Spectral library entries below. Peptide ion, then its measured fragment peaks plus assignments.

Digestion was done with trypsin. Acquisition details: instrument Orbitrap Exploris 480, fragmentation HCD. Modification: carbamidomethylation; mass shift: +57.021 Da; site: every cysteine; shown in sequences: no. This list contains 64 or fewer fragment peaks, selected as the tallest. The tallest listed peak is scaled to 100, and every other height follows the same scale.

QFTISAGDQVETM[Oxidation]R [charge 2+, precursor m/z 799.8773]
120.081	13	immonium F
129.102	18	?
136.076	5	?
169.134	6	?
175.119	28	y1
186.092	6	?
187.144	23	int TI-CO
201.123	6	int IS
203.118	6	?
215.139	7	int TI
230.129	20	?
231.112	37	?
248.139	52	a2
258.123	17	b2-H2O
259.106	14	b2-NH3
276.134	41	b2
284.161	5	int TIS-H2O
302.171	5	int TIS
315.145	7	?
316.163	6	?
341.159	10	?
342.143	10	?
355.198	8	?
359.168	40	b3-H2O
360.155	31	b3-NH3
377.182	32	b3
423.202	12	y3
427.235	16	?
444.265	5	?
445.246	9	?
454.249	5	?
455.230	7	?
472.257	10	b4-H2O
473.244	7	b4-NH3
488.244	8	y4-CH4SO
501.304	26	?
541.283	5	?
542.266	8	?
552.245	13	y4
560.277	6	b5-NH3
587.314	6	y5-CH4SO
600.279	7	?
651.315	8	y5
715.374	20	y6-CH4SO
749.867	7	?
758.873	22	?
779.372	15	y6
782.365	5	?
790.872	13	precursor-H2O(2+)
830.398	7	y7-CH4SO
887.422	47	y8-CH4SO
894.398	7	y7
951.420	39	y8
958.459	37	y9-CH4SO
1022.456	28	y9
1027.483	5	?
1028.471	5	?
1045.491	100	y10-CH4SO
1091.477	5	y10-H2O
1109.489	69	y10
1158.574	31	y11-CH4SO
1222.576	17	y11
1259.623	45	y12-CH4SO
1323.620	23	y12
Probability: 99%

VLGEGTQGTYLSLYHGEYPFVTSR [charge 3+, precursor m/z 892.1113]
136.076	14	immonium Y
141.066	8	int GT-H2O
159.077	11	int GT
171.114	9	int LG
175.119	6	y1
185.165	100	a2
187.072	18	int GE
213.160	38	b2
228.965	7	?
231.097	14	?
244.093	11	int GEG
262.119	15	?
269.126	6	?
270.181	25	b3
300.155	8	int LGE
327.129	9	?
333.156	28	?
344.156	6	int GTQG
345.143	5	int GEGT
362.134	7	?
363.199	14	y3
371.229	6	?
432.224	39	?
462.267	5	y4
470.239	6	?
514.267	7	?
531.293	30	?
546.243	8	?
563.264	5	?
596.792	23	y10(2+)
645.305	8	?
662.333	7	?
678.324	6	y11(2+)
706.389	38	y6
734.865	5	y12(2+)
778.380	13	y13(2+)
834.921	9	y14(2+)
869.451	25	y7
916.459	15	y15(2+)
916.958	21	y15(2+) iso1
966.978	10	y16(2+)
986.489	7	y17-H2O(2+)
995.490	44	y17(2+)
998.494	10	y8
1050.518	5	y18-H2O(2+)
1051.006	21	y18-NH3(2+)
1055.515	67	y9
1059.523	11	y18(2+)
1110.054	8	?
1110.542	11	?
1111.029	6	?
1129.550	5	y20-H2O(2+)
1130.052	10	y20-H2O(2+) iso1
1138.562	24	y20(2+)
1192.575	53	y10
1203.577	7	?
1222.577	7	y22-H2O(2+)
1231.587	29	y22(2+)
1355.637	36	y11
1468.720	14	y12
1555.752	29	y13
1668.855	10	?
1831.914	5	y15
1832.899	6	?
Probability: 99%